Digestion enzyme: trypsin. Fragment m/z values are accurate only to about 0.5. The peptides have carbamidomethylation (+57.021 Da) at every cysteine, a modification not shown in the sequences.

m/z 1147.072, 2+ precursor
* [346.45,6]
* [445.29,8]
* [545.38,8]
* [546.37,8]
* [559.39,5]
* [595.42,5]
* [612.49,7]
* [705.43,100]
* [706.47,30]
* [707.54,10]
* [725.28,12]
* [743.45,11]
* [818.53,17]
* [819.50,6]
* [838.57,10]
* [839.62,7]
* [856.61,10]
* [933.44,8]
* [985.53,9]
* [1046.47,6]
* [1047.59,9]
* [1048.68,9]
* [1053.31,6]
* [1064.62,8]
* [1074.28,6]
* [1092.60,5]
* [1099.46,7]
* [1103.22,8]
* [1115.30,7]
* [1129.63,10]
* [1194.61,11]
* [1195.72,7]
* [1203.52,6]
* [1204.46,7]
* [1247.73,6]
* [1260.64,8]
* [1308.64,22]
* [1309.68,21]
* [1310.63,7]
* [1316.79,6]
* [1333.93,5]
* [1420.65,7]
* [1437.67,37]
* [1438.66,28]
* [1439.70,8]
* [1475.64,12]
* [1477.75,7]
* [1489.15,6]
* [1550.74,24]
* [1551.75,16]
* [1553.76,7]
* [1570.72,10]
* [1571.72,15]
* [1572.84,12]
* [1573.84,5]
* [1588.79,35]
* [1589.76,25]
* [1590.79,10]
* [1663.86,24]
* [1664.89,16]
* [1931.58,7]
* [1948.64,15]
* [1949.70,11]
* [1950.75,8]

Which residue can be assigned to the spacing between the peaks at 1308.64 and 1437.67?
The gap amounts to 129.03; the matching residue is glutamate (E) at residue mass 129.04.

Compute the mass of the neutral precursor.
From (m/z − 1.00728) × 2 we get 2292.129 Da.

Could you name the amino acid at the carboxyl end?
K, that is, lysine.

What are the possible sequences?
SAGVDSILIENM(ox)NDLPYVQAK
Posterior probability: 99%

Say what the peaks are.
445.29 (y4); 705.43 (y6); 818.53 (y7); 933.44 (y8); 1047.59 (y9); 1194.61 (y10); 1308.64 (y11); 1437.67 (y12); 1550.74 (y13); 1663.86 (y14); 743.45 (b8); 856.61 (b9); 985.53 (b10); 1099.46 (b11); 1475.64 (b14); 1588.79 (b15); 1420.65 (y12-17); 612.49 (b7-18); 725.28 (b8-18); 838.57 (b9-18); 1570.72 (b15-18); 1571.72 (b15-17); 706.47 (y6 isotope); 819.50 (y7 isotope); 839.62 (b9-18 isotope); 1195.72 (y10 isotope); 1309.68 (y11 isotope); 1438.66 (y12 isotope); 1551.75 (y13 isotope); 1572.84 (b15-17 isotope); 1589.76 (b15 isotope); 1664.89 (y14 isotope)